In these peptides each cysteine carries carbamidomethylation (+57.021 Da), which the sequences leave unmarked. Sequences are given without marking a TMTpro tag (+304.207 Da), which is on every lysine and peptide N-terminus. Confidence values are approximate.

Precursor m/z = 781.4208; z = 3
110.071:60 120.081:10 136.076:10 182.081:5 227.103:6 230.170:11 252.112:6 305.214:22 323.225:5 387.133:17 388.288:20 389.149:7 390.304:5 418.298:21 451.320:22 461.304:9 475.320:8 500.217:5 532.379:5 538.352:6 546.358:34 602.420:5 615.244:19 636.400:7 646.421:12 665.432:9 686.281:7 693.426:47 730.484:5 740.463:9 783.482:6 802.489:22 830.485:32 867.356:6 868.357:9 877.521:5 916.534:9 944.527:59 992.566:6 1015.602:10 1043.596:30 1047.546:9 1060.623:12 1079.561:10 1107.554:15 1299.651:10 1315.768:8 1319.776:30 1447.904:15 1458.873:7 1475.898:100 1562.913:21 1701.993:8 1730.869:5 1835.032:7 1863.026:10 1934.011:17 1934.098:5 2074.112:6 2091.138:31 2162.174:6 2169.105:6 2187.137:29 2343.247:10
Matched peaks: y(1) 182.081; y(7) 867.356; y(8) 1299.651; b(1) 418.298; b(2) 546.358; b(3) 693.426; b(4) 830.485; b(5) 944.527; b(6) 1043.596; b(7) 1475.898; b(9) 1701.993; b(7)-NH3 1458.873; a(1) 390.304; a(3) 665.432; a(4) 802.489; a(5) 916.534; a(6) 1015.602; a(7) 1447.904; int. PE 227.103; int. PEC 387.133; int. CLD 389.149; int. PECL 500.217; int. VK 532.379; int. PECLD 615.244; int. NVK 646.421; int. PECLDA 686.281; int. HNVK 783.482; immonium H 110.071; immonium F 120.081; immonium Y 136.076; tag ion 305.214
Matches:
1. IQFHNVKPECLDAY, probability 0.65
2. LQFHNVKPECLDAY, probability 0.30
The sequence fits with Ile and with Leu.

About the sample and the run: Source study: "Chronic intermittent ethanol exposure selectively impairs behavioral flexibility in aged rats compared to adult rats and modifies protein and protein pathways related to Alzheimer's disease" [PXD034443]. The biological source of the sample is Rattus norvegicus. Digest: trypsin. For these measurements the instrument was Q Exactive HF.